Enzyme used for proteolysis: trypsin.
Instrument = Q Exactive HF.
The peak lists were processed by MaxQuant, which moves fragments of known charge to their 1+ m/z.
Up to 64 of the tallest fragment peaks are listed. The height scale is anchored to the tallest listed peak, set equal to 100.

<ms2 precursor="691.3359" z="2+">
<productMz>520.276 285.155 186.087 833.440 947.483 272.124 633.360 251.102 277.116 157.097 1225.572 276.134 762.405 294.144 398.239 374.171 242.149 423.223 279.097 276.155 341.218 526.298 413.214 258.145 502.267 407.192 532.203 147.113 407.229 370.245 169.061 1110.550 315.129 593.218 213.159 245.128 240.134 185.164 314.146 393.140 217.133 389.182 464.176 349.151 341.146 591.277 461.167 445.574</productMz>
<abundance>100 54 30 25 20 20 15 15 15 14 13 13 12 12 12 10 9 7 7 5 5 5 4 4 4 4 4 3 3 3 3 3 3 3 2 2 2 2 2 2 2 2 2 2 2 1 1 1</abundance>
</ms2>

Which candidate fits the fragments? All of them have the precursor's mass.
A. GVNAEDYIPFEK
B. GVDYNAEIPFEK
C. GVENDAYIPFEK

B
Matches among the b and y ions: 7 for A, 12 for B and 7 for C.

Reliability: 0.99
Explained peaks: 147.113 is y(1), 157.097 is b(2), 186.087 is internal NA, 217.133 is internal PF-CO, 245.128 is internal PF, 251.102 is internal DY-CO, 258.145 is y(2)-H2O, 272.124 is b(3), 276.155 is y(2), 277.116 is internal FE, 279.097 is internal DY, 315.129 is internal NAE, 349.151 is internal YNA, 374.171 is internal PFE, 393.140 is internal DYN, 423.223 is y(3), 464.176 is internal DYNA, 502.267 is y(4)-H2O, 520.276 is y(4), 532.203 is b(5)-NH3, 633.360 is y(5), 762.405 is y(6), 833.440 is y(7), 947.483 is y(8), 1110.550 is y(9), 1225.572 is y(10)